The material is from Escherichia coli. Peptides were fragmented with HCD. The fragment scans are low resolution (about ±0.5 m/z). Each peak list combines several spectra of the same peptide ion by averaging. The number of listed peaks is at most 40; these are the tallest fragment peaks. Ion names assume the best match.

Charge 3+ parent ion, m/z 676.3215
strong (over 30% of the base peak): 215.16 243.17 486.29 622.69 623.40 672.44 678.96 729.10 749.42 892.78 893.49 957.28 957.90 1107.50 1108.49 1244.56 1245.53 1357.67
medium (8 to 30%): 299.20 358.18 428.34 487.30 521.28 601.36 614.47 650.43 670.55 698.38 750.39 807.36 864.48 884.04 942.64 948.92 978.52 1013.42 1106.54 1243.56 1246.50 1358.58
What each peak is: y4+ = 521.28, y5+ +E = 650.43, y6+ +V = 749.42, y7+ +N(+0.98) = 864.48, y8+ +N = 978.52, y9+ +E = 1107.50, y10+ +H = 1244.56, y10++ = 622.69, y11+ +I = 1357.67, y12++ +V = 729.10, y12+++ = 486.29, y15++ +DNV = 892.78, y16++ +E = 957.28, b2+ +IE = 243.17, b3+ +D = 358.18, y15-H2O++ = 884.04, a2+ = 215.16, y16-NH3++ or y16-H2O++ = 948.92, y6+ 13C = 750.39, y9+ 13C = 1108.49, y10+ 13C = 1245.53, y11+ 13C = 1358.58
Suggested sequence: IEDNVVIHENN(+0.98)VENMTR
Assignment confidence: 90%
Also possible: IEDNVVIHEN(+0.98)NVENMTR, 10%
The fragments leave the site open.
Elemental formula: C83H135N25O32S; Explained intensity: 64%; Bonds covered: 12 of 16; Protein match: Xaa-Pro dipeptidase (pepQ, P21165); Protein positions: 422-438; Protein's organism: Escherichia coli